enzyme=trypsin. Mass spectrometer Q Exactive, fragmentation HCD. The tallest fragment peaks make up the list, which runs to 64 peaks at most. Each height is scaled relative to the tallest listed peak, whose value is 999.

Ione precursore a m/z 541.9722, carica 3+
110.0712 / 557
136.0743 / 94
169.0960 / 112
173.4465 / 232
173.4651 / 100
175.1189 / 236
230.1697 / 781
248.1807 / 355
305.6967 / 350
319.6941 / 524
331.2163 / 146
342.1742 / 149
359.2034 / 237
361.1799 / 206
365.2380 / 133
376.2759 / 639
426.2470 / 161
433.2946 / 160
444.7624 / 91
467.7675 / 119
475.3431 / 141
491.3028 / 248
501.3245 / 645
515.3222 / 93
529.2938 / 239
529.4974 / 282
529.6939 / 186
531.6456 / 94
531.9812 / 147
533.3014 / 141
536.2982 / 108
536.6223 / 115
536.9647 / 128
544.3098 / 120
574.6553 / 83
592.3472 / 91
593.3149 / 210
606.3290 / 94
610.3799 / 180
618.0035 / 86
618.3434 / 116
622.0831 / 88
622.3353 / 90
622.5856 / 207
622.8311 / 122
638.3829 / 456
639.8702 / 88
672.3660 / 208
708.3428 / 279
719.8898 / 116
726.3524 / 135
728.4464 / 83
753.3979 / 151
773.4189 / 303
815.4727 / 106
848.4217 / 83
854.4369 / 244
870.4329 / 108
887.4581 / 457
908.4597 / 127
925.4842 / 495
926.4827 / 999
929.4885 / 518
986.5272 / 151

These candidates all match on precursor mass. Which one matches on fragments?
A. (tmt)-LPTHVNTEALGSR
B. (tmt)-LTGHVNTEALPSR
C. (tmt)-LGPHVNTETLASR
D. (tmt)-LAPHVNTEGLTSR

The peptide is (tmt)-LTGHVNTEALPSR (B).

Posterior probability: 0.98
Assigned peaks:
- 175.12: y1+
- 359.20: y3+
- 672.37: y6+
- 773.42: y7+
- 887.46: y8+
- 986.53: y9+
- 501.32: b3+
- 638.38: b4+
- 319.69: b4++
- 426.25: b6++
- 342.17: y3-NH3+
- 870.43: y8-NH3+
- 467.77: b7-H2O++
- 536.30: p-NH3+++
- 110.07: imm H
- 230.17: cleaved tag